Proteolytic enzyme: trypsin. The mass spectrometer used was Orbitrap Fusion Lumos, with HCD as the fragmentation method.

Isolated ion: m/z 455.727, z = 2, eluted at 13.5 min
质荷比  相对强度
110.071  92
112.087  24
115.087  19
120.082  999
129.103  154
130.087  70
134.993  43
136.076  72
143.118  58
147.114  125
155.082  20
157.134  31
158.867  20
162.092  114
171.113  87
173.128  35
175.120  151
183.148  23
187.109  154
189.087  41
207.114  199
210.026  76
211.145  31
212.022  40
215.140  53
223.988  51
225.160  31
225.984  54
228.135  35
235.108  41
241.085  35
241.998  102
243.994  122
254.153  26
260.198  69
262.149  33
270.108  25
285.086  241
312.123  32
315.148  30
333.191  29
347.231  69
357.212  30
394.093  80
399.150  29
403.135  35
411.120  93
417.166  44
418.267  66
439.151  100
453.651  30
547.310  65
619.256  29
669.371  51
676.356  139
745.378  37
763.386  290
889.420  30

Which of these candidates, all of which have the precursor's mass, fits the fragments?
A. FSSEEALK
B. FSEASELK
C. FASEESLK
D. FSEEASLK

Option D: FSEEASLK. Matched ions (b and y): 5 for A, 6 for B, 4 for C and 8 for D.

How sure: probable, 90%
Marked peaks: 147.114 (y1) | 260.198 (y2) | 347.231 (y3) | 418.267 (y4) | 547.310 (y5) | 676.356 (y6) | 763.386 (y7) | 235.108 (b2) | 129.103 (y1-H2O) | 130.087 (y1-NH3) | 745.378 (y7-H2O) | 207.114 (a2) | 417.166 (internal SEEA) | 120.082 (imm. F)